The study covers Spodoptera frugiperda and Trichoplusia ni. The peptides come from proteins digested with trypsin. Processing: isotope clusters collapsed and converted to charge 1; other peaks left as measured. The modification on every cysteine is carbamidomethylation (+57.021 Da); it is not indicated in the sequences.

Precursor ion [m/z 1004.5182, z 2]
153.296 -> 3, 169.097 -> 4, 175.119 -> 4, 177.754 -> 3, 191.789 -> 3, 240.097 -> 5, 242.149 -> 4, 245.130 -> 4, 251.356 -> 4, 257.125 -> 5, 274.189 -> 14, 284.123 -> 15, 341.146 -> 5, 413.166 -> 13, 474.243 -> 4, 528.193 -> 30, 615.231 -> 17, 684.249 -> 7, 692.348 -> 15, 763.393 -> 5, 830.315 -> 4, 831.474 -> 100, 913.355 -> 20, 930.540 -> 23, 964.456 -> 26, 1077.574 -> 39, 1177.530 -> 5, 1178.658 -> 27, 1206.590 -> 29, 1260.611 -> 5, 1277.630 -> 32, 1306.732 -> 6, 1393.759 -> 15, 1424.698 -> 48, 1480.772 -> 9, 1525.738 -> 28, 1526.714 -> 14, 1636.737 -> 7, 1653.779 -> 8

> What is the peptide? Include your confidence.
LLQQTFAELNSAFAGQNR
Certainty: confident
Close rivals: nothing close

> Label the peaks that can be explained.
175.119 -> y1, 474.243 -> y4, 692.348 -> y6, 763.393 -> y7, 964.456 -> y9, 1206.590 -> y11, 1277.630 -> y12, 1424.698 -> y13, 1525.738 -> y14, 1653.779 -> y15, 1260.611 -> y12-NH3, 257.125 -> internal AGQ

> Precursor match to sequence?
Referenced to the computed m/z of 1004.5160, the error is +2.2 ppm.

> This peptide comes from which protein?
HECT-type E3 ubiquitin transferase (LOC118262707, A0A9R0CUZ7, Spodoptera frugiperda), residues 2314 to 2331; it is shared, with other genes numbering 2.

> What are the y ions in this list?
y1, y4, y6, y7, y9, y11, y12, y13, y14 and y15.